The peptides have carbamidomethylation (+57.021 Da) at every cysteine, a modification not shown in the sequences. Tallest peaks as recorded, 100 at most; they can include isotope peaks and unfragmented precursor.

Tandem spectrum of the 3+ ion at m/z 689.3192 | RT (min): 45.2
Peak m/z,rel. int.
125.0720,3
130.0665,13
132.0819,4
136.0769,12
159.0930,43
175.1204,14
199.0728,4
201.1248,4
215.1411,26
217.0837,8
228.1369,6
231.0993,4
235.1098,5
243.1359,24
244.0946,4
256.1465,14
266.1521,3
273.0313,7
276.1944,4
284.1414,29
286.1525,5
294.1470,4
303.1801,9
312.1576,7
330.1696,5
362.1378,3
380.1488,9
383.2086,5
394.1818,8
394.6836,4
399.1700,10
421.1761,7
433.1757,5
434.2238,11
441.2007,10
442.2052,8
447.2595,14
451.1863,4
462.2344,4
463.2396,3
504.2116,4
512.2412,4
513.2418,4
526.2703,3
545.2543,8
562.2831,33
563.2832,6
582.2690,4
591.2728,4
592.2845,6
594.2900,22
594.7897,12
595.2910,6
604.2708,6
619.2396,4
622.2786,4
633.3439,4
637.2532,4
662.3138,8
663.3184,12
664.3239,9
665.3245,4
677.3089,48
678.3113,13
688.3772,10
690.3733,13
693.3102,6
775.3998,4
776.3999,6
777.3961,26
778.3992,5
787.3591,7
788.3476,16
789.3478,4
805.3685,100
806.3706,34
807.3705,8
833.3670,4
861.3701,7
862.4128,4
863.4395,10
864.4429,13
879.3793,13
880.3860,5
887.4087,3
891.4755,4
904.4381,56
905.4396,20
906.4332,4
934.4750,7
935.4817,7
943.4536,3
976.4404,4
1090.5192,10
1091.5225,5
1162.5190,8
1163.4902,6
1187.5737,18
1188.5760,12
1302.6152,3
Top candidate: LESEYAADPWVQDQMQR
Certainty: 0.99
PTMs: none
Intensity explained: 74%
Bond coverage: 14 of 16
Source protein: NudC domain-containing protein 2 (NUDCD2, Q8WVJ2)
Protein positions: 104-120
Protein's organism: Homo sapiens
Order taken from the database: L1-E2, E4-Y5
Peak labels: 136.0769 is immonium Y; 159.0930 is immonium W; 175.1204 is y1; 199.0728 is internal ES-H2O; 215.1411 is a2; 217.0837 is internal ES; 228.1369 is internal VQ; 235.1098 is internal YA; 243.1359 is b2; 244.0946 is internal QD; 256.1465 is internal PW-CO; 284.1414 is internal PW; 286.1525 is y2-NH3; 303.1801 is y2; 312.1576 is b3-H2O; 330.1696 is b3; 362.1378 is internal SEY-H2O; 380.1488 is internal SEY; 383.2086 is internal PWV; 394.1818 is y6-H2O(2+); 394.6836 is y6-H2O(2+) isotope; 399.1700 is internal DPW; 421.1761 is internal YAAD; 434.2238 is y3; 441.2007 is b4-H2O; 451.1863 is internal SEYA; 545.2543 is y4-NH3; 562.2831 is y4; 563.2832 is y4 isotope; 594.2900 is y9(2+); 594.7897 is y9(2+) isotope; 595.2910 is y9(2+) 2nd isotope; 604.2708 is b5-H2O; 622.2786 is b5; 665.3245 is a6; 677.3089 is y5; 678.3113 is y5 isotope; 693.3102 is b6; 787.3591 is y6-H2O; 788.3476 is y6-NH3; 789.3478 is y6-NH3 isotope; 805.3685 is y6; 806.3706 is y6 isotope; 807.3705 is y6 2nd isotope; 861.3701 is b8-H2O; 879.3793 is b8; 880.3860 is b8 isotope; 887.4087 is y7-NH3; 904.4381 is y7; 905.4396 is y7 isotope; 976.4404 is b9; 1090.5192 is y8; 1091.5225 is y8 isotope; 1162.5190 is b10; 1187.5737 is y9; 1188.5760 is y9 isotope; 1302.6152 is y10

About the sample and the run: This sample is of Homo sapiens origin. The fragments were produced by HCD.